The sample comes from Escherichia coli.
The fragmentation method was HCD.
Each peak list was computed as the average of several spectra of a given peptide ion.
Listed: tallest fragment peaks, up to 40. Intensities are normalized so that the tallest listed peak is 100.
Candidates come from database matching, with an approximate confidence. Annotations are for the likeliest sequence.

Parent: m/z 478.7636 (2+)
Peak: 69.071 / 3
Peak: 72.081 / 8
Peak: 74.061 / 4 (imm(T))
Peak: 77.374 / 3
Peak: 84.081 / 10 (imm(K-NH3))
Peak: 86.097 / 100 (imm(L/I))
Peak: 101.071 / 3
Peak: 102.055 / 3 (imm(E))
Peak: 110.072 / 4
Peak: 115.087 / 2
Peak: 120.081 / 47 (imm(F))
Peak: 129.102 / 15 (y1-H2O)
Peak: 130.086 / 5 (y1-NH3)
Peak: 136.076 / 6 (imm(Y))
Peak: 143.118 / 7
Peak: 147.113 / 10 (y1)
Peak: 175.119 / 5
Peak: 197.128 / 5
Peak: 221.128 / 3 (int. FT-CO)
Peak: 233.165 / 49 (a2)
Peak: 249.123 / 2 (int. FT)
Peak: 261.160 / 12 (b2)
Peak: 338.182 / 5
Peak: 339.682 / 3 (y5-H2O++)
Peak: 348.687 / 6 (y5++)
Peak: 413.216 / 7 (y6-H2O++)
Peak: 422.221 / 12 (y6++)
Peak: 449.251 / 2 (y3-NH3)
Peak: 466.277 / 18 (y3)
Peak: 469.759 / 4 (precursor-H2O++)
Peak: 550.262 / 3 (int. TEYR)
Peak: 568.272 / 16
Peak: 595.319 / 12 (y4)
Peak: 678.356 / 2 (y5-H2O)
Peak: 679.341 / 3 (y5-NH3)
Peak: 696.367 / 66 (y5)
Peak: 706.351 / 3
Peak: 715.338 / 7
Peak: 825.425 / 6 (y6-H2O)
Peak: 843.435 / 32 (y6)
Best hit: IFTEYRK (99%)
Calculated monoisotopic mass: 955.5127 Da
Explained intensity: 86%
Backbone bonds with an ion: 5 of 6
From protein: Formate acetyltransferase 1 (pflB, P09373)
Position in protein: 137-143